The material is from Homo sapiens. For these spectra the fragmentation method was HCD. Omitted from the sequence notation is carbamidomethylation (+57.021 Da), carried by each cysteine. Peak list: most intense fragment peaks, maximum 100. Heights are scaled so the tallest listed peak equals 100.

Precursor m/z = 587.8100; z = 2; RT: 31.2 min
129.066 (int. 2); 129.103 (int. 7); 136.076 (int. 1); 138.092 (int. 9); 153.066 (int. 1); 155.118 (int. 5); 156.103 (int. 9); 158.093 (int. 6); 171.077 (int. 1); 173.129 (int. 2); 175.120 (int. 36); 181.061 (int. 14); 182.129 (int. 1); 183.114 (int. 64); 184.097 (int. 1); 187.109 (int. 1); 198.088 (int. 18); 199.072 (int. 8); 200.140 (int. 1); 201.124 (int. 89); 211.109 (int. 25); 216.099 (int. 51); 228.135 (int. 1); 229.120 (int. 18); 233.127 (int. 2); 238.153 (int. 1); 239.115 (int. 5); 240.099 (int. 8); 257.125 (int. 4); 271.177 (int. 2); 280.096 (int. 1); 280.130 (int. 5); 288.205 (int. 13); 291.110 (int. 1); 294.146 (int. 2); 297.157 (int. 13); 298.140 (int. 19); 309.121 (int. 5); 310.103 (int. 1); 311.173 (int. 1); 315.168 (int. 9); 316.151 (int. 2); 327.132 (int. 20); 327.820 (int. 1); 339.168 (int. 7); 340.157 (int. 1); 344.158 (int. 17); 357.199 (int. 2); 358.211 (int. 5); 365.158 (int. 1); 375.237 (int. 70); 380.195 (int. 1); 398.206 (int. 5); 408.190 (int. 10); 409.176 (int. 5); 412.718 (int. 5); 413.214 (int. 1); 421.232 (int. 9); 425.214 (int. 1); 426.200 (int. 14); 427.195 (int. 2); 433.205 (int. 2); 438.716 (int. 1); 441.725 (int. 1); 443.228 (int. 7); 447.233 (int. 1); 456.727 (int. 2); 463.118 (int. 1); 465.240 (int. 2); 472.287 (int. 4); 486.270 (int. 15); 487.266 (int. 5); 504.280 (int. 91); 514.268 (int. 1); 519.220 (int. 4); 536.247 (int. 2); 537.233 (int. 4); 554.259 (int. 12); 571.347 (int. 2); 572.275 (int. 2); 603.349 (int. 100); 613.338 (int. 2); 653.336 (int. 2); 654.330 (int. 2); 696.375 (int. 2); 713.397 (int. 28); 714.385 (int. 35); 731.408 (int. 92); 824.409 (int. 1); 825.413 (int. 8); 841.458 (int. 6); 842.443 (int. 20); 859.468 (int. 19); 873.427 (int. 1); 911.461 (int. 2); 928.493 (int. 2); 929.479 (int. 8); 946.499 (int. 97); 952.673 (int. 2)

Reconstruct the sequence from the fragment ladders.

Precursor m/z 587.8100 at 2+ works out to 1173.605 Da neutral mass.

Series: y; read from: C-terminus; start: water plus a proton (19.018):
y1 175.120: +156.102 = R
y2 288.205: +113.085 = L/I
y3 375.237: +87.032 = S
y4 504.280: +129.043 = E
y5 603.349: +99.069 = V
y6 731.408: +128.059 = Q
y7 859.468: +128.060 = Q
y8 946.499: +87.031 = S
How far from the last y ion to MH+? 228.11 = tentatively D + L/I, or E + V, order unknown

b series, read from the N-terminus, starting from a proton (1.007):
b2 229.120: +228.113 = tentatively D + L/I, or E + V, or M + P, order unknown
b3 316.151: +87.031 = S
b5 572.275: +256.124 = possibly Q + Q

Partial sequence: (228.113 Da)SQQVESLR. L stands for leucine or isoleucine, which have the same mass.

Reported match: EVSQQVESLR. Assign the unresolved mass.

EV weighs 228.111, for the gap of 228.113.
Total: 1173.599 Da calculated, 1173.605 Da from the precursor.

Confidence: firm, 99%
Assigned peaks: 158.093 -> y1-17 | 175.120 -> y1 | 187.109 -> int. VS | 198.088 -> int. SQ-18 | 200.140 -> int. QV-28 | 201.124 -> a2 | 211.109 -> b2-18 | 216.099 -> int. SQ | 228.135 -> int. QV | 229.120 -> b2 | 257.125 -> int. QQ | 271.177 -> y2-17 | 288.205 -> y2 | 297.157 -> int. VSQ-18 | 298.140 -> b3-18 | 315.168 -> int. VSQ | 316.151 -> b3 | 344.158 -> int. SQQ | 357.199 -> y6-18^2 | 358.211 -> y3-17 | 375.237 -> y3 | 421.232 -> y7-18^2 | 426.200 -> b4-18 | 443.228 -> int. VSQQ | 465.240 -> y8-17^2 | 486.270 -> y4-18 | 504.280 -> y4 | 554.259 -> b5-18 | 572.275 -> b5 | 603.349 -> y5 | 713.397 -> y6-18 | 714.385 -> y6-17 | 731.408 -> y6 | 841.458 -> y7-18 | 842.443 -> y7-17 | 859.468 -> y7 | 928.493 -> y8-18 | 929.479 -> y8-17 | 946.499 -> y8